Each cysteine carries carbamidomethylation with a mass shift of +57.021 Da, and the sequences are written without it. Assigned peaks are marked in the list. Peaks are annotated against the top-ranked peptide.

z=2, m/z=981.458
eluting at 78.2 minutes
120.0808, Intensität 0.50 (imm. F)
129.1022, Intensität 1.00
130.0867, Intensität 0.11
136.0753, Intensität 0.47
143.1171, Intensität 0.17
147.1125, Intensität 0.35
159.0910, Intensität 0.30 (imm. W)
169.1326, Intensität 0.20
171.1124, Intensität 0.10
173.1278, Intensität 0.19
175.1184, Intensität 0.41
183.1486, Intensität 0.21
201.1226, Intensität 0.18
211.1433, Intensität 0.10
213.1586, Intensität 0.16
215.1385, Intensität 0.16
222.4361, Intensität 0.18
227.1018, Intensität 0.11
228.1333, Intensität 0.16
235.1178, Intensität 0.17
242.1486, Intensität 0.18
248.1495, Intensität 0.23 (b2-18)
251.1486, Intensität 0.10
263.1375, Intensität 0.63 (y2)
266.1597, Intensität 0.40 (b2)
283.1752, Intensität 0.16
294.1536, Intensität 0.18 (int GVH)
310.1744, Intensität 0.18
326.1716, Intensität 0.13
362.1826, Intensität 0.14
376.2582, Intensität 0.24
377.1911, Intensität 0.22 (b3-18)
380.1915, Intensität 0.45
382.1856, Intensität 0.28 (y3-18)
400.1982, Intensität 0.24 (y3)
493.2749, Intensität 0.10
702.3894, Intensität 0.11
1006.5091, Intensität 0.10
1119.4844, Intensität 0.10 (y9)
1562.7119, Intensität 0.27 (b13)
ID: HKEFTSIDDFWGVHPF, probability 0.90
Formula: C94H124N22O25
Monoisotopic mass: 1960.9108 Da
Matched intensity: 34%
Cleavages seen: 4 of 15
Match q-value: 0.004
Observed mass: 1960.901 Da
Order not fixed by the main ion series: H1-K2, E3-I7, D8-V13, P15-F16

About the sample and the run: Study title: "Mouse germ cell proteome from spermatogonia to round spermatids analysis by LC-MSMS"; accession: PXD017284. Material from Mus musculus was analysed. The sample: material: male germ cells; fraction: fraction 3. The enzyme used for digestion was trypsin. Instrument and fragmentation method: Q Exactive HF, HCD.